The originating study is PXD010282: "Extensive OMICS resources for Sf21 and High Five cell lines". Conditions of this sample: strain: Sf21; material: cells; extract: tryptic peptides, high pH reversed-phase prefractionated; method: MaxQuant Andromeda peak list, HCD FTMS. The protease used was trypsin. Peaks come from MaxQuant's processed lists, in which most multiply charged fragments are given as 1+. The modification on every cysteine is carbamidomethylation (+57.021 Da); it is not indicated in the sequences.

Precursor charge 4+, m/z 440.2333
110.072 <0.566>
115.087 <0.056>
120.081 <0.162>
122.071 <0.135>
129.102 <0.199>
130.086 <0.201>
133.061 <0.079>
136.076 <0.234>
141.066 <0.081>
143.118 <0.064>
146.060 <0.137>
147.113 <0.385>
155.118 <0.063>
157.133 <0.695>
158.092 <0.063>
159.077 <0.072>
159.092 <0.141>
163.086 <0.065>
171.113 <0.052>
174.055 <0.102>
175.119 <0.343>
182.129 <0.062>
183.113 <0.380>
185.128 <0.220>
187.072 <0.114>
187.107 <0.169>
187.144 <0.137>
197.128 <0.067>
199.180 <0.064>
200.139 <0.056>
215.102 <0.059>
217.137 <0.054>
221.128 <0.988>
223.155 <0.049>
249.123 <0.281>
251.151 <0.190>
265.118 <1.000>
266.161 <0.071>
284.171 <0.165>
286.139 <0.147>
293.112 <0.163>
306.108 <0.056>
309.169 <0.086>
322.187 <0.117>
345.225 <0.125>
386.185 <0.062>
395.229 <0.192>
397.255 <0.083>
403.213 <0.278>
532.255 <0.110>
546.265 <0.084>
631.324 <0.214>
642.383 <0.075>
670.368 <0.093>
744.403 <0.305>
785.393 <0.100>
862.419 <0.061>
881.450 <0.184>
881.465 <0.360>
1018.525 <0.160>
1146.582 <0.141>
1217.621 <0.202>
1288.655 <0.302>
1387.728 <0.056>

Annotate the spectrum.
175.119 is y1 +R | 403.213 is y3 +PM | 532.255 is y4 +E | 631.324 is y5 +V | 744.403 is y6 +L | 881.465 is y7 +H | 1018.525 is y8 +H | 1146.582 is y10 +GA | 1217.621 is y11 +A | 1288.655 is y12 +A | 1387.728 is y13 +V | 185.128 is b2 +AL | 158.092 is y1-NH3 | 386.185 is y3-NH3 | 157.133 is a2 | 286.139 is internal-ADV | 110.072 is Imm-H

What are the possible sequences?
{"ALADVAAGAHHLVEPMR": "very strong"}

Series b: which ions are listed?
b2.

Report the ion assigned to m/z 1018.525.
m/z 1018.525 is identified as y8, representing the last 8 residues (HHLVEPMR), charge 1+.